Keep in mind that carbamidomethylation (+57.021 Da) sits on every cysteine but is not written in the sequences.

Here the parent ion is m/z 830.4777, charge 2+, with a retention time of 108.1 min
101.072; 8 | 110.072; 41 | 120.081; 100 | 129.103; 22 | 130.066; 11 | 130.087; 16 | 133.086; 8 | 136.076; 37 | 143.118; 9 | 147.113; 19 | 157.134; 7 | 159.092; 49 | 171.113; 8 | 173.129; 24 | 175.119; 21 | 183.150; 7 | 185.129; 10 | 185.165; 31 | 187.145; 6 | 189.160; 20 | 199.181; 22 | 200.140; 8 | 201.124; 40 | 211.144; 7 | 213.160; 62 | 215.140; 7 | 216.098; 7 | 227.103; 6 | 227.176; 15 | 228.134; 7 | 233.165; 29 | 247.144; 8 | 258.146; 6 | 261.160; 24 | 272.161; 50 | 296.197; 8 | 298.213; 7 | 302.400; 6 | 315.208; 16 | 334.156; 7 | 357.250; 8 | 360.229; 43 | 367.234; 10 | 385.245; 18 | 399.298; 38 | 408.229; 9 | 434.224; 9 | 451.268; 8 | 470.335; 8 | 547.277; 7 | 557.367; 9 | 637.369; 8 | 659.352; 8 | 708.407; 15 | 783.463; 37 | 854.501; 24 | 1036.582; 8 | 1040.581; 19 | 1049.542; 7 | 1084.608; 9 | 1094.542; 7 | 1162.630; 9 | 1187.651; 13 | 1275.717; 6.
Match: SLALLLNYLHDFLK 99%
PTMs: none
Elemental formula: C80H126N18O20
Mass error: +0.8 ppm
Matched intensity: 37%
Neutral mass: 1658.941 Da
Annotation:
101.072; 8 = unassigned | 110.072; 41 = imm. H | 120.081; 100 = imm. F | 129.103; 22 = y1-18 | 130.066; 11 = unassigned | 130.087; 16 = y1-17 | 133.086; 8 = unassigned | 136.076; 37 = imm. Y | 143.118; 9 = unassigned | 147.113; 19 = y1 | 157.134; 7 = unassigned | 159.092; 49 = unassigned | 171.113; 8 = unassigned | 173.129; 24 = a2 | 175.119; 21 = unassigned | 183.150; 7 = unassigned | 185.129; 10 = unassigned | 185.165; 31 = unassigned | 187.145; 6 = unassigned | 189.160; 20 = unassigned | 199.181; 22 = unassigned | 200.140; 8 = unassigned | 201.124; 40 = b2 | 211.144; 7 = unassigned | 213.160; 62 = unassigned | 215.140; 7 = unassigned | 216.098; 7 = unassigned | 227.103; 6 = unassigned | 227.176; 15 = unassigned | 228.134; 7 = unassigned | 233.165; 29 = unassigned | 247.144; 8 = unassigned | 258.146; 6 = unassigned | 261.160; 24 = unassigned | 272.161; 50 = b3 | 296.197; 8 = unassigned | 298.213; 7 = internal LAL | 302.400; 6 = unassigned | 315.208; 16 = unassigned | 334.156; 7 = unassigned | 357.250; 8 = a4 | 360.229; 43 = unassigned | 367.234; 10 = b4-18 | 385.245; 18 = b4 | 399.298; 38 = unassigned | 408.229; 9 = unassigned | 434.224; 9 = unassigned | 451.268; 8 = unassigned | 470.335; 8 = unassigned | 547.277; 7 = unassigned | 557.367; 9 = unassigned | 637.369; 8 = unassigned | 659.352; 8 = y5 | 708.407; 15 = unassigned | 783.463; 37 = unassigned | 854.501; 24 = unassigned | 1036.582; 8 = unassigned | 1040.581; 19 = unassigned | 1049.542; 7 = y8 | 1084.608; 9 = unassigned | 1094.542; 7 = unassigned | 1162.630; 9 = y9 | 1187.651; 13 = unassigned | 1275.717; 6 = y10.

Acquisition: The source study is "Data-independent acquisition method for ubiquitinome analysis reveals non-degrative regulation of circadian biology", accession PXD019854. The sample comes from Homo sapiens. Conditions of this sample: strain: U2OS; material: cells; treatment: MG132 (proteasome inhibitor); dose: 10 µM; time: 4 h; medium: DMEM with 10% fetal bovine serum; extract: diGly (K-ε-GG) antibody enrichment; fraction: pool P1. For digestion, trypsin was used. Tandem mass spectra were obtained on Q Exactive by means of HCD fragmentation.